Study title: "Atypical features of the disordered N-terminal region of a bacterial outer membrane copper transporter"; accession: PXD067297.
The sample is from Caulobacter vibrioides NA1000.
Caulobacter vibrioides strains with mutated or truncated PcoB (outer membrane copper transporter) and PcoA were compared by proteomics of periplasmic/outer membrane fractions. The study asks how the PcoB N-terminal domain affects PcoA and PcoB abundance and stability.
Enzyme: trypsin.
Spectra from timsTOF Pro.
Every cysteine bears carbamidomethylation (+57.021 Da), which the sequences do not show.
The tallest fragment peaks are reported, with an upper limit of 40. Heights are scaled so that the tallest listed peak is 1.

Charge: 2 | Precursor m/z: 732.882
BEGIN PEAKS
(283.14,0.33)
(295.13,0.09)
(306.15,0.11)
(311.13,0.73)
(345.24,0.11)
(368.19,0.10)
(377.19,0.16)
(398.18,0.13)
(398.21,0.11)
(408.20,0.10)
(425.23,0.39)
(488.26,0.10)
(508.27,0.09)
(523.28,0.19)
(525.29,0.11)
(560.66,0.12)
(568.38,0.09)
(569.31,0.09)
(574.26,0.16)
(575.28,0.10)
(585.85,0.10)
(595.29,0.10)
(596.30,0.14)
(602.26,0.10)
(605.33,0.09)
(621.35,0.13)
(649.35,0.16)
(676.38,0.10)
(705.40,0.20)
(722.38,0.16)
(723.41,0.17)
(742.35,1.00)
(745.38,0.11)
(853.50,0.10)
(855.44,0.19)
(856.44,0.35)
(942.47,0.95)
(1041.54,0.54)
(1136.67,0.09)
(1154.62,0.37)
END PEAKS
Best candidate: FYLVSLPAHAAFE (prob. 0.99)
Modifications: none
Chemical formula: C72H101N15O18
Calculated monoisotopic mass: 1463.7449 Da
Intensity explained: 58%
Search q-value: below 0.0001
Neutral mass: 1463.749 Da
Order not fixed by the main ion series: F1-Y2, P7-A8, H9-A11, F12-E13
Annotated peaks:
* 295.13 = y2
* 574.26 = y5
* 742.35 = y7
* 855.44 = y8
* 942.47 = y9
* 1041.54 = y10
* 1154.62 = y11
* 311.13 = b2
* 723.41 = b6
* 705.40 = b6-H2O
* 283.14 = a2
* 306.15 = int PAH
* 377.19 = int PAHA